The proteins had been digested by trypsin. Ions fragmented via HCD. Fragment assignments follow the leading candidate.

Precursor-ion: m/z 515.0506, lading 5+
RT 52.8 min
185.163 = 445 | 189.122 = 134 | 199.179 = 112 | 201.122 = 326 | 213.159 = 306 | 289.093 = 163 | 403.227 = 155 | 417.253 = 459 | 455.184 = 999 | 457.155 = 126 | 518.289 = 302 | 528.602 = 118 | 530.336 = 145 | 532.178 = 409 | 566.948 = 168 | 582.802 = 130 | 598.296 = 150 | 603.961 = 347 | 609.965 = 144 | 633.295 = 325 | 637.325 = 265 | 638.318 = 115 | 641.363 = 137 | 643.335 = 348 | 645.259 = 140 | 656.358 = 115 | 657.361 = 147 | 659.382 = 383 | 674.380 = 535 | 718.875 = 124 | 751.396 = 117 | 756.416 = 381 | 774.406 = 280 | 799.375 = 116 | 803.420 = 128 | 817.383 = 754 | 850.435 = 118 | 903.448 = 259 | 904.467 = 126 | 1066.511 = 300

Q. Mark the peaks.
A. {"y3": 417.25, "y4": 530.34, "y5": 659.38, "y6": 774.41, "y7": 903.45, "y8": 1066.51, "y11^2": 718.88, "y12^3": 528.60, "y13^3": 566.95, "y14^3": 609.97, "b2": 289.09, "b4": 532.18, "b5": 645.26, "y5-H2O": 641.36}

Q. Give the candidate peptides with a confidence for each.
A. [+43.0058]-NMQDLVEDFKNKYEDEINKR [99%]

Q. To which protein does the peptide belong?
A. Keratin, type II cytoskeletal 5 (KRT5, P13647), residues 246 to 265.